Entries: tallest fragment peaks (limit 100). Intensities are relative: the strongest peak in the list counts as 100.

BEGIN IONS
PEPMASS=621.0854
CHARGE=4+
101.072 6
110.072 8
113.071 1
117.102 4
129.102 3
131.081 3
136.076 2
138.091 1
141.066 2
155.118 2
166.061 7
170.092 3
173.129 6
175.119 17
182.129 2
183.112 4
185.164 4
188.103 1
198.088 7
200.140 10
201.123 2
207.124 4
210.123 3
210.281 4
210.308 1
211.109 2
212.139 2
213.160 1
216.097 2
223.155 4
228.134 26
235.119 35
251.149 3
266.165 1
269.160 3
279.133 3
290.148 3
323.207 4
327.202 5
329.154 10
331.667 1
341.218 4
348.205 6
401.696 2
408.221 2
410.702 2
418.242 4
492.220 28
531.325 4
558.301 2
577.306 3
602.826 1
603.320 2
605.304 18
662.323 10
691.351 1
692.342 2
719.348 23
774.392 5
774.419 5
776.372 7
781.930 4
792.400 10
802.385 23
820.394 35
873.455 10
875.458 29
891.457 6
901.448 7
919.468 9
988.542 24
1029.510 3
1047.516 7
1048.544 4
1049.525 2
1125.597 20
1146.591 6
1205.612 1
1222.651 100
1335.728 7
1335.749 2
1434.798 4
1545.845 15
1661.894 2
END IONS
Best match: RGDYLGGTVQVIPHITNELKDR
Confidence in the match: confident
Modified residues: none | Formula: C108H177N33O34 | Calculated monoisotopic mass: 2480.3136 Da | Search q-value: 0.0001 | From protein: CTP synthase (pyrG, P13242) | Position in protein: 104-125 | Observed mass: 2480.312 Da | Order not fixed by the main ion series: R1-D3, N17-E18
Explained peaks:
imm. Q 101.072
imm. H 110.072
imm. Y 136.076
internal-TV-CO 173.129
y1+ 175.119
internal-TV-H2O 183.112
internal-VI-CO 185.164
internal-TN-CO 188.103
internal-TN-H2O 198.088
internal-VQ-CO 200.140
internal-TV 201.123
internal-PH-CO 207.124
internal-VI 213.160
internal-TN 216.097
internal-HI-CO 223.155
internal-VQ 228.134
internal-PH 235.119
internal-HI 251.149
y4++ 266.165
y2+ 290.148
internal-VQV 327.202
b3+ 329.154
b6++ 331.667
internal-QVI 341.218
internal-IPH 348.205
b8-H2O++ 401.696
y10+++ 408.221
b8++ 410.702
y3+ 418.242
b4+ 492.220
y4+ 531.325
a5+ 577.306
y10-H2O++ 602.826
y10-NH3++ 603.320
b5+ 605.304
b6+ 662.323
a7+ 691.351
b7+ 719.348
y6+ 774.419
y13++ 781.930
a8+ 792.400
b8-H2O+ 802.385
b8+ 820.394
y7+ 875.458
b9-H2O+ 901.448
b9+ 919.468
y8+ 988.542
b10-H2O+ 1029.510
b10+ 1047.516
y9+ 1125.597
b11+ 1146.591
y10-NH3+ 1205.612
y10+ 1222.651
y11+ 1335.728
y12+ 1434.798
y13-NH3+ 1545.845

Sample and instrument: The sample comes from Bacillus subtilis subsp. subtilis str. 168. Conditions of this sample: strain: 168. The digest was prepared with trypsin. Spectrometer: Q Exactive.